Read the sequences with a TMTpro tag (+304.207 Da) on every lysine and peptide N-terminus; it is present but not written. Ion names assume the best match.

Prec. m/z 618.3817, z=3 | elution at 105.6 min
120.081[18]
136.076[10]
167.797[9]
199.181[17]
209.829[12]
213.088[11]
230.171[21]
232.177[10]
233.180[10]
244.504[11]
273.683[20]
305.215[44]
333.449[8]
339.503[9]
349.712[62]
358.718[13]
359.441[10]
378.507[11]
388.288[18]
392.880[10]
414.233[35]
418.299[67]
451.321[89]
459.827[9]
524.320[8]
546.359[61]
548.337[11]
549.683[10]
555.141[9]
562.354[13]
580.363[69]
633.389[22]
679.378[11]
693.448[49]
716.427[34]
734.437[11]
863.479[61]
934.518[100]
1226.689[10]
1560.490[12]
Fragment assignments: 305.215 = tag ion, 418.299 = b1, 451.321 = y1, 546.359 = b2, 562.354 = y2-H2O, 580.363 = y2, 633.389 = b3, 693.448 = y3, 716.427 = b4-H2O, 734.437 = b4, 863.479 = b5, 934.518 = b6
Top candidate: LQSTEALLLEK - 99%
Modified residues: only the fixed ones
Formula: C71[13C]14H147N15[15N]4O25
Calculated monoisotopic mass: 1852.1167 Da
Error: +3.6 ppm
Bond coverage: 9 of 10
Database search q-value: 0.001
Protein match: Myosin phosphatase Rho interacting protein (Mprip, A0A0G2JUR5)
Measured neutral mass: 1852.123 Da

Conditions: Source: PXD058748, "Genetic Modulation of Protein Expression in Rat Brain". The specimen is from Rattus norvegicus. Recorded for this sample: material: whole brain. Proteins were proteolysed with trypsin. For these measurements the instrument was Orbitrap Fusion and fragmentation was done by HCD.